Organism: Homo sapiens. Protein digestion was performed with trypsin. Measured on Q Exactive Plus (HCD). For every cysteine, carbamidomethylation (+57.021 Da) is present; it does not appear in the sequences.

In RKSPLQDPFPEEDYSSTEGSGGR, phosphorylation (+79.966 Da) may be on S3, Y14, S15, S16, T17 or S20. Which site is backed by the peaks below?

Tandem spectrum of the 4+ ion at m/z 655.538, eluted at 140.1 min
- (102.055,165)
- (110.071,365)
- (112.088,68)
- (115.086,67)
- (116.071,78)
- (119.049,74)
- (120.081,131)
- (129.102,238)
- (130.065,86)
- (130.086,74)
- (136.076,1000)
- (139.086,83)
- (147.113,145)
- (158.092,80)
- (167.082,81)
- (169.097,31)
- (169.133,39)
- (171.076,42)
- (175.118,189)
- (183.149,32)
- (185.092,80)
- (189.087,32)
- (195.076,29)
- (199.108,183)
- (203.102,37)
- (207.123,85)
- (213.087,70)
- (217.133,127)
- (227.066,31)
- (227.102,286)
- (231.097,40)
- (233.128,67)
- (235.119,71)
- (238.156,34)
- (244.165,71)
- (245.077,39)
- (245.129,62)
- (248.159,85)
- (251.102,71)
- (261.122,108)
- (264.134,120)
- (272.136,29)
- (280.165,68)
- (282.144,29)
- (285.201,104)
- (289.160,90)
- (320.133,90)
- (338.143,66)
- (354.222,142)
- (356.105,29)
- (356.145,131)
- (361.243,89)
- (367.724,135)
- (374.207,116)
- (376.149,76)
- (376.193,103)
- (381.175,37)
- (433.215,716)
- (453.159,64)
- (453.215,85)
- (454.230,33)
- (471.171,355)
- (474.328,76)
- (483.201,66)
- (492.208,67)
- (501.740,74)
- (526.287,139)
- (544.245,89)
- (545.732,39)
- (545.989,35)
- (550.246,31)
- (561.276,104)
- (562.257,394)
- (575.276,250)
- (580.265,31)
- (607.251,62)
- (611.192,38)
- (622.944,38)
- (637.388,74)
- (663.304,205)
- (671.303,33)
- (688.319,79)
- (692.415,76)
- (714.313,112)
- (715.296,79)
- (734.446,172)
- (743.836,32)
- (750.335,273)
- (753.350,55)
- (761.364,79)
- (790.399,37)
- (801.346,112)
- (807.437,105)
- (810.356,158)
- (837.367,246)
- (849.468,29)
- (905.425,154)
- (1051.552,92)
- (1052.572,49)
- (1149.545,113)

Modified at S3: RKS[Phospho]PLQDPFPEEDYSSTEGSGGR. S3, not Y14, is consistent with b(9) 2+ at 575.276, b(13) 2+ at 810.356 and b(7) at 905.425. Modification at S3 explains b(9) 2+ at 575.276, b(13) 2+ at 810.356 and y(9) at 837.367; modification at S15 does not. Take b(9) 2+ at 575.276, y(8) at 750.335 and y(9) at 837.367: this evidence fits S3 and not S16.

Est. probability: 99%
Fragment assignments: immonium Y (136.076), y(5) (433.215), y(6) (562.257), internal PEED (471.171), internal PE (227.102), y(8) (750.335), b(9) 2+ (575.276), y(9) (837.367), y(7) (663.304), y(1) (175.118), internal PE-CO (199.108), immonium E (102.055), b(13) 2+ (810.356), b(7) (905.425), b(3)-H3PO4 (354.222), b(9)-H3PO4 2+ (526.287), immonium F (120.081), internal PEE (356.145), internal PF-CO (217.133), b(6) 3+ (264.134), b(9) (1149.545), b(13)-H2O 2+ (801.346), b(7)-H3PO4 (807.437), b(2) (285.201), y(4) (376.193), b(9)-H3PO4 (1051.552), y(3) (289.160), y(6)-H2O (544.245), b(7) 2+ (453.215), y(1)-NH3 (158.092), internal DP-CO (185.092), b(13)-H3PO4 2+ (761.364), b(11) 2+ (688.319), internal PFPEED (715.296), b(6)-H3PO4 (692.415), b(8) 2+ (501.740), internal YS (251.102), internal DP (213.087), immonium R-NH3 (112.088), y(10)-NH3 2+ (492.208), internal DYSS (453.159), internal PF (245.129), internal ST-H2O (171.076), internal TE (231.097), internal ED (245.077), internal TE-CO (203.102), b(6) (790.399), internal PLQD (454.230), b(12)-H2O 2+ (743.836), internal ST (189.087), internal ED-H2O (227.066), y(3)-NH3 (272.136)